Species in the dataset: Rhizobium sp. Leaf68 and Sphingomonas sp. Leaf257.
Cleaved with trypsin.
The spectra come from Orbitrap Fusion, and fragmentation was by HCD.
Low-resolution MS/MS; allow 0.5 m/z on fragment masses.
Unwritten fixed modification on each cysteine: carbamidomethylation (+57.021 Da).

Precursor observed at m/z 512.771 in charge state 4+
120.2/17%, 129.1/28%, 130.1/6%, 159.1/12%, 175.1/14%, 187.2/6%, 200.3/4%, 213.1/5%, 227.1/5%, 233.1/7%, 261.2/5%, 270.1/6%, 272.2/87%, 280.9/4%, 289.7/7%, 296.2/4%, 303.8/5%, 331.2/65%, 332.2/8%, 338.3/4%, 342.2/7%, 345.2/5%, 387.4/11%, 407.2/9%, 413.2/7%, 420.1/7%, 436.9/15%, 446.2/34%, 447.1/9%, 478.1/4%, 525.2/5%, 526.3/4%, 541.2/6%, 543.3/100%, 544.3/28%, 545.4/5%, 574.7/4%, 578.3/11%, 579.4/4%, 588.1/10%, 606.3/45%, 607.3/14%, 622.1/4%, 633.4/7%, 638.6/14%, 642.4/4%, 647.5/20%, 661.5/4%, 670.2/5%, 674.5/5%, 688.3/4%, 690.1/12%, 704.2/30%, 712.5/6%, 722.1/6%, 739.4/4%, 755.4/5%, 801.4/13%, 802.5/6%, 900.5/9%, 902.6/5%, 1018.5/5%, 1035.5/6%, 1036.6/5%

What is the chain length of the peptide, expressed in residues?
Residues: 18.

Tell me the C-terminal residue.
R = arginine.

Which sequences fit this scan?
KAYGWPEDAKFLVPDGVR 99%

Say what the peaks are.
175.1: y(1)
331.2: y(3)
446.2: y(4)
543.3: y(5)
272.2: y(5)^2+
642.4: y(6)
755.4: y(7)
902.6: y(8)
722.1: y(13)^2+
200.3: b(2)
420.1: b(4)
606.3: b(5)
303.8: b(5)^2+
1018.5: b(9)
647.5: b(11)^2+
704.2: b(12)^2+
345.2: b(3)-18
638.6: b(11)-18^2+
578.3: a(5)
120.2: imm F
159.1: imm W
447.1: y(4) 13C
544.3: y(5) 13C
607.3: b(5) 13C

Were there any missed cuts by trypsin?
Missed cleavage count: 2; located after K1 and K10.